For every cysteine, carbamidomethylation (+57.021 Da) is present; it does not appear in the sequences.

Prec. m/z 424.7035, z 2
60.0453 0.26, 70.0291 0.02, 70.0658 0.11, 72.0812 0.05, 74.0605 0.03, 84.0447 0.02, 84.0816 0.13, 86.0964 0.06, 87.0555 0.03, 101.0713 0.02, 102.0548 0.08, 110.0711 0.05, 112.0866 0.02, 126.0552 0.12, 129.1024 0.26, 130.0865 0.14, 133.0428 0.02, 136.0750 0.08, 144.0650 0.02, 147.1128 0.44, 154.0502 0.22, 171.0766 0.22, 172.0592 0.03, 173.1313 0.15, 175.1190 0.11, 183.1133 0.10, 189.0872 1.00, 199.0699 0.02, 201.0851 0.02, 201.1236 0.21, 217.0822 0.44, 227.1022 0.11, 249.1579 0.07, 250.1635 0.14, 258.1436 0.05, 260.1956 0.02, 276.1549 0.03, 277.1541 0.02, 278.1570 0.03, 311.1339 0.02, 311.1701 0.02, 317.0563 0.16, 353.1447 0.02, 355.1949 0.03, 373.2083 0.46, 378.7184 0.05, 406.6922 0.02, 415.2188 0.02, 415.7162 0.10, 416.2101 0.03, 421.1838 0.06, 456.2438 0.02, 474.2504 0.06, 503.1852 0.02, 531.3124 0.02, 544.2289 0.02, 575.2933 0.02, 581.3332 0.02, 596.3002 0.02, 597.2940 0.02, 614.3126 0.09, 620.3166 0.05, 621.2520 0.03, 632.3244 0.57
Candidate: SEGTTPEK
P(correct): 99%
Other possibilities: n/a
Mods: none
Explained intensity: 63%
Cleavages seen: 5 of 7
Protein: Myb-binding protein 1A (Mybbp1a, Q7TPV4)
Species: Mus musculus
Matched peaks:
60.0453 0.26 <a(1)>, 70.0291 0.02 <?>, 70.0658 0.11 <imm P>, 72.0812 0.05 <?>, 74.0605 0.03 <imm T>, 84.0447 0.02 <imm E-H2O>, 84.0816 0.13 <imm K-NH3>, 86.0964 0.06 <?>, 87.0555 0.03 <?>, 101.0713 0.02 <?>, 102.0548 0.08 <imm E>, 110.0711 0.05 <?>, 112.0866 0.02 <?>, 126.0552 0.12 <?>, 129.1024 0.26 <y(1)-H2O>, 130.0865 0.14 <y(1)-NH3>, 133.0428 0.02 <?>, 136.0750 0.08 <?>, 144.0650 0.02 <?>, 147.1128 0.44 <y(1)>, 154.0502 0.22 <?>, 171.0766 0.22 <?>, 172.0592 0.03 <?>, 173.1313 0.15 <?>, 175.1190 0.11 <?>, 183.1133 0.10 <?>, 189.0872 1.00 <a(2)>, 199.0699 0.02 <b(2)-H2O>, 201.0851 0.02 <?>, 201.1236 0.21 <?>, 217.0822 0.44 <b(2)>, 227.1022 0.11 <internal-PE>, 249.1579 0.07 <?>, 250.1635 0.14 <?>, 258.1436 0.05 <y(2)-H2O>, 260.1956 0.02 <?>, 276.1549 0.03 <y(2)>, 277.1541 0.02 <?>, 278.1570 0.03 <?>, 311.1339 0.02 <?>, 311.1701 0.02 <?>, 317.0563 0.16 <?>, 353.1447 0.02 <?>, 355.1949 0.03 <y(3)-H2O>, 373.2083 0.46 <y(3)>, 378.7184 0.05 <?>, 406.6922 0.02 <?>, 415.2188 0.02 <?>, 415.7162 0.10 <?>, 416.2101 0.03 <?>, 421.1838 0.06 <?>, 456.2438 0.02 <y(4)-H2O>, 474.2504 0.06 <y(4)>, 503.1852 0.02 <?>, 531.3124 0.02 <?>, 544.2289 0.02 <?>, 575.2933 0.02 <?>, 581.3332 0.02 <?>, 596.3002 0.02 <?>, 597.2940 0.02 <?>, 614.3126 0.09 <y(6)-H2O>, 620.3166 0.05 <?>, 621.2520 0.03 <?>, 632.3244 0.57 <y(6)>

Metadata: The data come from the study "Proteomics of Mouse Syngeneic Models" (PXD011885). In terms of species, the sample is from Mus musculus. Recorded for this sample: strain: MC38; tumor type: colorectal cancer; extract: membrane-enriched fraction. Cleaved with trypsin. Note that the data were acquired on Q Exactive with HCD fragmentation.